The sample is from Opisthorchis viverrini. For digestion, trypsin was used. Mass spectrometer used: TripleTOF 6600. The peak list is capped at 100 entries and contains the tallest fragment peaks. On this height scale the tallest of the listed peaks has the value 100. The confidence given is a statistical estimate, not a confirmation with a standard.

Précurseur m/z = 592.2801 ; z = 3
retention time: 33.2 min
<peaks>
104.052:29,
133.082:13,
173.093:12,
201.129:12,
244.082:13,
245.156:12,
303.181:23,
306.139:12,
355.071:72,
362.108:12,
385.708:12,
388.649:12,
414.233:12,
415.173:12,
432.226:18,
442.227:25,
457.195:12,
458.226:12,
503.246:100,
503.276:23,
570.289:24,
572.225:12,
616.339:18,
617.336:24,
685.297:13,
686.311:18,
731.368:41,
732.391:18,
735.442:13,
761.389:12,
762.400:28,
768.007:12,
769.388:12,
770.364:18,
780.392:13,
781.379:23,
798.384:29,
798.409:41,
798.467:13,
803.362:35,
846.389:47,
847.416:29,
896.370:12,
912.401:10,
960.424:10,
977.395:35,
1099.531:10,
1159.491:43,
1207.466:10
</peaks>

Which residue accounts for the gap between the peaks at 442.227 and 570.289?
Measured gap 128.062 versus residue mass 128.059: a match to glutamine (Q).

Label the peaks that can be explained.
y2 at 303.18, y3 at 432.23, y4 at 503.25, y5 at 616.34, y6 at 731.37, y7 at 846.39, b4 at 442.23, b5 at 570.29, b6 at 685.30, b7 at 798.41, b10 at 1159.49, y8-17 at 960.42, b7-18 at 780.39, b7-17 at 781.38, b8-17 at 912.40, a2 at 201.13, a4 at 414.23, imm M at 104.05

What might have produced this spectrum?
  LDNVQDIMDDIAEQR | 99%

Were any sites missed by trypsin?
Zero missed sites.